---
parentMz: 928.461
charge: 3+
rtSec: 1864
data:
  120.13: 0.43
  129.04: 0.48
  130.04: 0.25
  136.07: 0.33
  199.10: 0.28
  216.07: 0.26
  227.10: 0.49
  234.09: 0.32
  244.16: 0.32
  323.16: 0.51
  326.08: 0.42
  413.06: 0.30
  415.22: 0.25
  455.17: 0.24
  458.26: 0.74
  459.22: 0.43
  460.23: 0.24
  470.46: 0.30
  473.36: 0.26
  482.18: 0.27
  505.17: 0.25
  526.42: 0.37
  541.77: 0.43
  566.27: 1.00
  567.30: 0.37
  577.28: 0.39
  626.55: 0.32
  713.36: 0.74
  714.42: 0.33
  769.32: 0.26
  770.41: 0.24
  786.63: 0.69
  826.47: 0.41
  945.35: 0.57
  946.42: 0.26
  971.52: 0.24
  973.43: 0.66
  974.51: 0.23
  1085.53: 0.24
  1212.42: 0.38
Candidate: SQQAAAAAAVAAAAVAVANGSSPASNAGVDSK, probability 0.60 or something else, probability 0.40
Peak labels:
y1-H2O 129.04
b2-NH3 199.10
b2 216.07
y2 234.09
b4 415.22
y10++ 473.36
y5 505.17
y10 945.35
y10 iso1 946.42

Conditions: The study covers Drosophila melanogaster and Homo sapiens. Conditions of this sample: strain: S2. Protease used: trypsin. For these measurements the instrument was Orbitrap Fusion. Expect fragment mass errors of up to 0.5 m/z.